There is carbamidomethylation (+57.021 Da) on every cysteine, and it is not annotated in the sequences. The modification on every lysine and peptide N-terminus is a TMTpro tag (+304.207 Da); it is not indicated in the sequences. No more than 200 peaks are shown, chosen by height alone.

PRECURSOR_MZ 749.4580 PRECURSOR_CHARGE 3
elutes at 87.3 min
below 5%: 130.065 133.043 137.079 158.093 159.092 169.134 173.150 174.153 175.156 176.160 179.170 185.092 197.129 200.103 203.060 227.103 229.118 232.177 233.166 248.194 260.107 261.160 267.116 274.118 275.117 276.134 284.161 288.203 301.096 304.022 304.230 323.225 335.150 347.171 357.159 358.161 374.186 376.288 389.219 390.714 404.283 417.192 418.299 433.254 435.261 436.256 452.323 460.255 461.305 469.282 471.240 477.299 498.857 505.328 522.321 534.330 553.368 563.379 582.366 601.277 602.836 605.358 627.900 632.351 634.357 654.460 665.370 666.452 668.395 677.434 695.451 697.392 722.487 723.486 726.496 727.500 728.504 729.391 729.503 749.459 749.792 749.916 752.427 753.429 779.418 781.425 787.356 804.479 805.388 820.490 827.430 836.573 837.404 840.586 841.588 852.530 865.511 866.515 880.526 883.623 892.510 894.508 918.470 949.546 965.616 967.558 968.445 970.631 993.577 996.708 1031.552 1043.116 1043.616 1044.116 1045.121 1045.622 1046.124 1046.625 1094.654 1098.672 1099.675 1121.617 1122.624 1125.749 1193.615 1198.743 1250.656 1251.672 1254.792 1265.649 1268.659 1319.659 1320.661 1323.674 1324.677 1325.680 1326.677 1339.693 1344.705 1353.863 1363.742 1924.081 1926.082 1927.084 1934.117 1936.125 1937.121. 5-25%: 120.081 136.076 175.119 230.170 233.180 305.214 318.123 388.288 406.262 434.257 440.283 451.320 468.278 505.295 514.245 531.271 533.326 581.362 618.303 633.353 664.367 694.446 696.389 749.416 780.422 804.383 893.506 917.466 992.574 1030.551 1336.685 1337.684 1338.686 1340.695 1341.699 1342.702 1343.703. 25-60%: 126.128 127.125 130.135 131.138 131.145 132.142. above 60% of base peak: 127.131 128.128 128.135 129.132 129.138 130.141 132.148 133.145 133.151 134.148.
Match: EAQFLVEELKK
P(correct): 0.99
Share of listed intensity explained: 74%
From protein: Cytochrome P450 2E1 (Cyp2e1, P05182)
Location: 150-160
Taxon: Rattus norvegicus
Observed mass: 2245.352 Da
Stretches of unproven order: none
Ion assignments: 120.081: Imm-F | 126.128: tag reporter | 127.125: tag reporter | 127.131: tag reporter | 128.128: tag reporter | 128.135: tag reporter | 129.132: tag reporter | 129.138: tag reporter | 130.135: tag reporter | 130.141: tag reporter | 131.138: tag reporter | 131.145: tag reporter | 132.142: tag reporter | 132.148: tag reporter | 133.145: tag reporter | 133.151: tag reporter | 134.148: tag reporter | 305.214: whole tag | 347.171: internal AQF | 358.161: internal VEE | 389.219: internal QFL | 406.262: a1 | 434.257: b1 | 435.261: b1 isotope | 451.320: y1 | 452.323: y1 isotope | 460.255: internal AQFL | 477.299: a2 | 498.857: y3++ | 505.295: b2 | 563.379: y4++ | 605.358: a3 | 627.900: y5++ | 633.353: b3 | 634.357: b3 isotope | 677.434: y6++ | 749.459: precursor+++ | 749.792: precursor+++ isotope | 752.427: a4 | 753.429: a4 isotope | 780.422: b4 | 781.425: b4 isotope | 804.479: internal EELK | 865.511: a5 | 866.515: a5 isotope | 883.623: y2 | 893.506: b5 | 894.508: b5 isotope | 992.574: b6 | 993.577: b6 isotope | 996.708: y3 | 1121.617: b7 | 1122.624: b7 isotope | 1125.749: y4 | 1250.656: b8 | 1254.792: y5 | 1353.863: y6 | 1363.742: b9
Probable second peptide in the scan: YIIWSPVCR (2+), giving 175.119: y1 | 335.150: y2 | 531.271: y4 | 581.362: b2 | 618.303: y5 | 694.446: b3 | 804.383: y6 | 880.526: b4 | 917.466: y7 | 967.558: b5 | 1030.551: y8

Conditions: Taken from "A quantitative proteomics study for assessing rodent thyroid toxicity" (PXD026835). In terms of species, the sample is from Rattus norvegicus. Tissue lysed in RIPA buffer with inhibitors; SP3 digestion with trypsin; TMTpro 16-plex labelling; two fractions; nano-LC (UltiMate 3000, NanoMate ESI) on Q Exactive HF, top-15 data-dependent acquisition. Sample conditions: strain: Wistar (RjHan:WI), male; material: liver; fraction: 2. Protease for the digest: trypsin. Fragmentation was carried out by HCD, with Q Exactive HF as the instrument.